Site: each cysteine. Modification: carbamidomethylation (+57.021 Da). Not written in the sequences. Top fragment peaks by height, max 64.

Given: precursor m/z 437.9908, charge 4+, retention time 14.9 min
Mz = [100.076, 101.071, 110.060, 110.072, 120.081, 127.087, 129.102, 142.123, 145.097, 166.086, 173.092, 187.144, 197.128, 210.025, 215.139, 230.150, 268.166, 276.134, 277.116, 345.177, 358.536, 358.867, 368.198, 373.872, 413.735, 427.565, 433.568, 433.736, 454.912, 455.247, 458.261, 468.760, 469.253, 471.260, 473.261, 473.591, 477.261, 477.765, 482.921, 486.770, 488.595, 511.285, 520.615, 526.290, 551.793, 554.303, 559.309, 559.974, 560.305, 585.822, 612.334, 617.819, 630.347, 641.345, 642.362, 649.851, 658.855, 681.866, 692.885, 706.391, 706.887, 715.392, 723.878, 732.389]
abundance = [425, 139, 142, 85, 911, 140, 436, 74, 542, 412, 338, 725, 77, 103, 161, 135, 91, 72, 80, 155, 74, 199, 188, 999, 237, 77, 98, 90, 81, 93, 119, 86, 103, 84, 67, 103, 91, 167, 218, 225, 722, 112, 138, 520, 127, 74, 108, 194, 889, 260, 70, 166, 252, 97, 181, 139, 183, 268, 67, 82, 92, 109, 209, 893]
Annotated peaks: 101.071 imm. Q, 120.081 imm. F, 145.097 a2, 166.086 y1, 173.092 b2, 187.144 internal TI-CO, 197.128 internal TI-H2O, 215.139 internal TI, 230.150 internal TK, 268.166 b3-H2O, 276.134 y2-H2O, 277.116 y2-NH3, 345.177 internal TKD, 373.872 y9+++, 433.736 precursor-NH3++++, 454.912 y11+++, 455.247 y11+++ isotope, 458.261 internal ITKD, 488.595 y12+++, 526.290 y13+++, 551.793 y9-NH3++, 559.974 y14+++, 560.305 y9++, 612.334 b6-H2O, 617.819 y10++, 630.347 b6, 681.866 y11++, 723.878 y12-NH3++, 732.389 y12++
Suggested sequence: ATITKDQRAREGKQF (prob. 99%)
PTMs: none
Chemical formula: C74H125N25O24
Monoisotopic mass: 1747.9329 Da
Precursor mass error: +0.7 ppm
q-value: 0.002
Protein: Methylcrotonoyl-CoA carboxylase beta chain, mitochondrial (MCCC2, Q9HCC0)
Position in protein: 483-497
Species: Homo sapiens
Order not shown by the fragments: Q7-Q14

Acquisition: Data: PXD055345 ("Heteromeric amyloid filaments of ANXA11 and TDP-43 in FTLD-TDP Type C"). The sample analysed here came from Homo sapiens. Experimental condition: material: prefrontal cortex, sarkosyl-insoluble filament extract; clinical group: FTLD-TDP type C; extract: sarkosyl-insoluble, chymotrypsin digest; fraction: 2. Protease used: chymotrypsin. The measurements used Q Exactive Plus as the mass spectrometer and HCD for fragmentation.